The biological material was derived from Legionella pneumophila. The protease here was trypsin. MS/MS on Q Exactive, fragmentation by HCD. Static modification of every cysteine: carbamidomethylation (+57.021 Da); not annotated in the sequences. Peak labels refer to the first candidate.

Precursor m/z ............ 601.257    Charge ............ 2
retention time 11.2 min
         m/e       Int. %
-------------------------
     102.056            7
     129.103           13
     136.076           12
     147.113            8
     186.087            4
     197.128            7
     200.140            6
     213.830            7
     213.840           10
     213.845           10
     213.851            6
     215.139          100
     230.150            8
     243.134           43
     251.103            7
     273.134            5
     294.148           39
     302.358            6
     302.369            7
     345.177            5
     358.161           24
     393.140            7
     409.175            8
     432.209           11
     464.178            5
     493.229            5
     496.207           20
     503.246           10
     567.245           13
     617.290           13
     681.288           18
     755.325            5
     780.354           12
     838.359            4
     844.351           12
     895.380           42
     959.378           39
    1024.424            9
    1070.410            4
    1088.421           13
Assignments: 147.113 y1 +K, 294.148 y2 +M[Oxidation], 409.175 y3 +D, 496.207 y4 +S, 567.245 y5 +A, 681.288 y6 +N, 844.351 y7 +Y, 959.378 y8 +D, 1088.421 y9 +E, 243.134 b2 +LE, 358.161 b3 +D, 129.103 y1-18, 230.150 y2-64, 345.177 y3-64, 432.209 y4-64, 503.246 y5-64, 617.290 y6-64, 780.354 y7-64, 895.380 y8-64, 1024.424 y9-64, 1070.410 y9-18, 215.139 a2, 186.087 internal-NA, 393.140 internal-DYN, 464.178 internal-DYNA, 102.056 immonium E, 136.076 immonium Y
First choice: LEDYNASDM[Oxidation]K
Assignment confidence: 99%
Runners-up: none in contention
Formula: C49H76N12O21S; Monoisotopic mass: 1200.4969 Da; Explained intensity: 85%; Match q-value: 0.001; Measured neutral mass: 1200.499 Da; Stretches of unproven order: none